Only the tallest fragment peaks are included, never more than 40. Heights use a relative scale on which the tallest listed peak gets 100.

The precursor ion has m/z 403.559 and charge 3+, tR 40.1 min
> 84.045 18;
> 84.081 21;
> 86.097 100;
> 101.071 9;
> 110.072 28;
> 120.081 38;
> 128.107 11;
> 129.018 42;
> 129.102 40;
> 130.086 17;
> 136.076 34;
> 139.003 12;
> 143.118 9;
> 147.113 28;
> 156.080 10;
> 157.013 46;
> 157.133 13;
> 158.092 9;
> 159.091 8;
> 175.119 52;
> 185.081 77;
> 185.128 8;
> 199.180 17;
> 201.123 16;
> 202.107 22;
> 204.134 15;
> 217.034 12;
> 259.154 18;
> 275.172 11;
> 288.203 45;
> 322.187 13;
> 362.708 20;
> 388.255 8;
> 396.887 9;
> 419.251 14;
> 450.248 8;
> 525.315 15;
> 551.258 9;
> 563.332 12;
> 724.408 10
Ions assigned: 147.11 y1 | 204.13 y2 | 275.17 y3 | 388.26 y4 | 525.32 y5 | 724.41 y7 | 362.71 y7++ | 419.25 y8++ | 129.10 y1-H2O | 130.09 y1-NH3 | 322.19 int. HLA | 450.25 int. LAQH | 84.05 E-H2O immonium | 84.08 K-NH3 immonium | 86.10 L/I immonium | 101.07 Q immonium | 110.07 H immonium
Peptide: EELLAQHLAGK [0.99]
Modifications: none; Molecular formula: C53H89N15O17; Theoretical neutral mass: 1207.6561 Da; Explained intensity: 41%; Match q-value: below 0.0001; From protein: Epiplakin (Eppk1, Q8R0W0); Species: Mus musculus; Observed mass: 1207.655 Da; Order not shown by the fragments: E1-L3, A5-Q6

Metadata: The material is from Mus musculus. The study asks whether glycolipid- and galectin-driven (GL-Lect) endocytosis operates in mouse intestinal enterocytes. Galectins in jejunum enterocyte lysates were enriched with lactose beads and identified by MS. His-tagged galectin-3 bound to jejunum (versus PBS alone) was pulled down with Ni-NTA to identify its binding partners. Recorded for this sample: strain: C57BL/6; material: jejunum enterocytes. Digested with trypsin. MS/MS fragmentation: HCD.